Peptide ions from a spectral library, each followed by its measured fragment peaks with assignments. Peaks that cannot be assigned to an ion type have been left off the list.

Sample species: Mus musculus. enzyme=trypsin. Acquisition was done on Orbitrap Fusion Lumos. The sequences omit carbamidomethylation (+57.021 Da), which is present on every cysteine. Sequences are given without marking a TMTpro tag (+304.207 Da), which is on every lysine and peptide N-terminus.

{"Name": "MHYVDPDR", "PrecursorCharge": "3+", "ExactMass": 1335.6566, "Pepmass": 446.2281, "peaks": {"110.072": [1000, "H immonium"], "136.076": [590, "Y immonium"], "158.093": [40, "y1-NH3"], "175.120": [433, "y1"], "185.093": [40, "int. DP-CO"], "213.088": [38, "int. DP"], "287.162": [111, "b2^2"], "301.131": [36, "int. HY"], "305.216": [143, "tag ion"], "370.174": [107, "y3-NH3"], "387.200": [704, "y3"], "408.262": [141, "a1"], "436.258": [568, "b1"], "502.228": [38, "y4"], "545.320": [102, "a2"], "573.316": [217, "b2"], "601.295": [57, "y5"], "764.360": [68, "y6"]}}
Estimated probability: 99%

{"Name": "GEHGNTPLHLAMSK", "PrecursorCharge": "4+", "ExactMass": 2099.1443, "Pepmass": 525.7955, "peaks": {"102.055": [47, "E immonium"], "110.072": [1000, "H immonium"], "251.152": [29, "int. LH"], "305.216": [64, "tag ion"], "314.673": [97, "b3^2"], "343.183": [73, "b4^2"], "391.201": [29, "b5-H2O^2"], "400.208": [117, "b5^2"], "441.726": [174, "b6-H2O^2"], "442.222": [48, "b6-NH3^2"], "450.731": [241, "b6^2"], "451.324": [103, "y1"], "463.286": [36, "a2"], "490.257": [52, "b7-H2O^2"], "490.750": [41, "b7-NH3^2"], "491.281": [140, "b2"], "499.259": [67, "b7^2"], "538.353": [148, "y2"], "547.285": [43, "b8-NH3^2"], "555.798": [185, "b8^2"], "610.333": [51, "b3-H2O"], "624.338": [41, "b9^2"], "628.344": [33, "b3"], "669.395": [81, "y3"], "740.431": [118, "y4"], "799.407": [27, "b5"], "853.508": [52, "y5"]}}
Estimated probability: 99%

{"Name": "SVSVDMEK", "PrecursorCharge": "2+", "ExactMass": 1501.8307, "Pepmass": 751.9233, "peaks": {"302.138": [91, "int. SVD"], "305.216": [515, "tag ion"], "392.249": [819, "b1"], "451.322": [646, "y1"], "463.322": [258, "a2"], "491.322": [369, "b2"], "550.356": [105, "a3"], "560.337": [135, "b3-H2O"], "578.351": [644, "b3"], "580.365": [333, "y2"], "649.420": [141, "a4"], "659.404": [118, "b4-H2O"], "677.425": [366, "b4"], "711.403": [605, "y3"], "792.443": [1000, "b5"], "826.432": [320, "y4"], "923.489": [292, "b6"], "1012.539": [254, "y6"], "1052.532": [363, "b7"], "1111.608": [167, "y7"]}}
Estimated probability: 99%

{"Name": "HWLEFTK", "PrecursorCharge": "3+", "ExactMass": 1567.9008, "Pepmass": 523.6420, "peaks": {"102.056": [81, "E immonium"], "110.072": [611, "H immonium"], "120.081": [301, "F immonium"], "159.093": [1000, "W immonium"], "221.642": [96, "b1^2"], "305.215": [251, "tag ion"], "314.683": [63, "b2^2"], "371.227": [58, "b3^2"], "414.279": [222, "a1"], "435.740": [51, "b4^2"], "442.276": [791, "b1"], "451.323": [332, "y1"], "552.370": [159, "y2"], "628.349": [106, "b2"], "699.435": [122, "y3"]}}
Estimated probability: 99%

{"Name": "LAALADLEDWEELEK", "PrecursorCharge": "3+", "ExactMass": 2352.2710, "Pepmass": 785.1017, "peaks": {"102.055": [63, "E immonium"], "159.092": [979, "W immonium"], "201.125": [113, "int. DL-CO"], "215.141": [45, "int. LE-CO"], "227.067": [33, "int. ED-H2O"], "229.119": [77, "int. DL"], "231.099": [23, "int. EE-CO"], "241.083": [44, "int. EE-H2O"], "243.136": [82, "int. LE"], "245.078": [34, "int. ED"], "259.094": [75, "int. EE"], "274.120": [140, "int. DW-CO"], "300.156": [102, "int. LAD"], "302.115": [99, "int. DW"], "305.215": [114, "tag ion"], "316.131": [78, "int. WE"], "358.162": [111, "int. DLE"], "371.194": [24, "int. ALAD"], "390.307": [56, "a1"], "418.301": [223, "b1"], "431.158": [59, "int. EDW"], "451.322": [595, "y1"], "473.192": [41, "int. DLED"], "489.338": [282, "b2"], "532.382": [32, "a3"], "560.198": [27, "int. EDWE"], "560.375": [790, "b3"], "562.358": [113, "y2-H2O"], "580.365": [639, "y2"], "645.467": [40, "a4"], "673.459": [562, "b4"], "693.450": [321, "y3"], "744.497": [317, "b5"], "804.479": [66, "y4-H2O"], "822.491": [212, "y4"], "859.525": [1000, "b6"], "951.543": [110, "y5"], "972.612": [125, "b7"], "1101.654": [121, "b8"], "1198.667": [23, "b9-H2O"], "1216.680": [406, "b9"]}}
Estimated probability: 99%